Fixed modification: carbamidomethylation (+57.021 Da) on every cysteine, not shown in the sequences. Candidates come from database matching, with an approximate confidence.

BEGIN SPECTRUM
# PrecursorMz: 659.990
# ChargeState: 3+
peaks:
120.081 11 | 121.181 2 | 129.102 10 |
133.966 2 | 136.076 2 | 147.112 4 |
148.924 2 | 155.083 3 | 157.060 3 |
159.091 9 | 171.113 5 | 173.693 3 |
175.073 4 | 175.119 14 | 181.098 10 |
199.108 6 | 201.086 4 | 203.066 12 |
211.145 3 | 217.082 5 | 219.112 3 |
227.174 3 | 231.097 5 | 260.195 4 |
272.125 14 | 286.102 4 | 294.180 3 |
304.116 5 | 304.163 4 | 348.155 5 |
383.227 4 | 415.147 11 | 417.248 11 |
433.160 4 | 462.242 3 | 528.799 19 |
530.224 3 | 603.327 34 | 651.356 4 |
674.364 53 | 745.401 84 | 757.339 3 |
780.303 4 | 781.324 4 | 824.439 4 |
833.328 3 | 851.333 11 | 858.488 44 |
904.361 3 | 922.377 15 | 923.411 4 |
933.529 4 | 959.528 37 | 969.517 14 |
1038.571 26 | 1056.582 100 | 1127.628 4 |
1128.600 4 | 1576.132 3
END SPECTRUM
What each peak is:
175.119 → y(1) +R
304.163 → y(2) +E
417.248 → y(3) +L
603.327 → y(4) +W
674.364 → y(5) +A
745.401 → y(6) +A
858.488 → y(7) +L
959.528 → y(8) +T
1056.582 → y(9) +P
528.799 → y(9)^2
1127.628 → y(10) +A
203.066 → b(2) +SD
304.116 → b(3) +T
433.160 → b(4) +E
780.303 → b(7) +FAE
851.333 → b(8) +A
922.377 → b(9) +A
1038.571 → y(9)-H2O
286.102 → b(3)-H2O
415.147 → b(4)-H2O
833.328 → b(8)-H2O
904.361 → b(9)-H2O
175.073 → a(2)
171.113 → internal PT-CO
181.098 → internal PT-H2O
199.108 → internal PT
201.086 → internal AE
217.082 → internal DT
219.112 → internal FA
231.097 → internal TE
272.125 → internal AEA
348.155 → internal EFA
120.081 → Imm-F
159.091 → Imm-W
Best candidate: SDTEFAEAAPTLAAWLER - confident, 99%
Modifications: none | Calculated monoisotopic mass: 1976.9480 Da | Share of listed intensity explained: 85% | Backbone bonds with an ion: 14 of 17 | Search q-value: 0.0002 | Protein's organism: Trichoplusia ni | Observed mass: 1976.948 Da | Order taken from the database: S1-D2, F5-E7

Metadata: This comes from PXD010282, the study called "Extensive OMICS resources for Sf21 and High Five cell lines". Species listed for the study: Spodoptera frugiperda and Trichoplusia ni. Experimental condition: strain: High Five; material: cells; extract: tryptic peptides, high pH reversed-phase prefractionated; method: MaxQuant Andromeda peak list, HCD FTMS. Peptides were produced with trypsin as the protease. The peak lists were processed by MaxQuant, which moves fragments of known charge to their 1+ m/z.